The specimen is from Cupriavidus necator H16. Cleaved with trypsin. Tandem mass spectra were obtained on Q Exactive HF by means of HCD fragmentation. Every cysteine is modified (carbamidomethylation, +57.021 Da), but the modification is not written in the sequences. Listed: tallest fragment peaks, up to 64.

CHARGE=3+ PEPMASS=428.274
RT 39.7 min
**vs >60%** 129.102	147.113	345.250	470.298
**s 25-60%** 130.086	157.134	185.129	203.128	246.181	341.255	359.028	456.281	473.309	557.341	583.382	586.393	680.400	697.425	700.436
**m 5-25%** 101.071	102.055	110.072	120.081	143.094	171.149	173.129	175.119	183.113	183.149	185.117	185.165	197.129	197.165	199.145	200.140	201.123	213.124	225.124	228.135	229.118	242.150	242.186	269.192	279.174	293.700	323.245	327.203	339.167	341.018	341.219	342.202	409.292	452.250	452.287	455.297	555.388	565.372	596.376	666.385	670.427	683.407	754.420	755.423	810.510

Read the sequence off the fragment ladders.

The precursor appears at m/z 428.274 with charge 3+; its neutral mass is 1281.800 Da.

y ladder as read from the C-terminus, with water plus a proton (19.018) as the base:
y1 147.113: +128.095 = K
y2 246.181: +99.068 = V
y3 345.250: +99.069 = V
y4 473.309: +128.059 = Q
y5 586.393: +113.084 = L/I
y6 700.436: +114.043 = N
Delta mass, final y ion to intact peptide (MH+): 582.37 = a gap, not read here

From the N-terminus, the b series, with one proton (1.007) as its origin:
b2 242.186: +241.179 = a gap, perhaps K + L/I
b3 341.255: +99.069 = V
b4 470.298: +129.043 = E
b5 583.382: +113.084 = L/I
b6 697.425: +114.043 = N
b7 810.510: +113.085 = L/I

That gives (241.179 Da)VELNLQVVK; these steps do not settle the rest. Read L as L or I.

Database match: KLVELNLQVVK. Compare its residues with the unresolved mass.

KL weighs 241.179, for the gap of 241.179.
The peptide's calculated mass is 1281.802 Da.

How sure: confident
Annotation: 101.07 (Q immonium); 102.06 (E immonium); 129.10 (y1-H2O); 130.09 (y1-NH3); 147.11 (y1); 171.15 (internal VV-CO); 173.13 (y3²⁺); 199.15 (internal VV); 200.14 (internal LN-CO); 201.12 (internal VE-CO); 228.14 (internal LN); 229.12 (internal VE); 242.15 (internal LQ); 242.19 (b2); 246.18 (y2); 293.70 (y5²⁺); 323.25 (b3-H2O); 327.20 (internal QVV); 341.22 (internal LNL); 341.26 (b3); 342.20 (internal LVE); 345.25 (y3); 452.29 (b4-H2O); 455.30 (y4-H2O); 456.28 (y4-NH3); 470.30 (b4); 473.31 (y4); 555.39 (a5); 565.37 (b5-H2O); 583.38 (b5); 586.39 (y5); 680.40 (b6-NH3); 683.41 (y6-NH3); 697.43 (b6); 700.44 (y6); 810.51 (b7)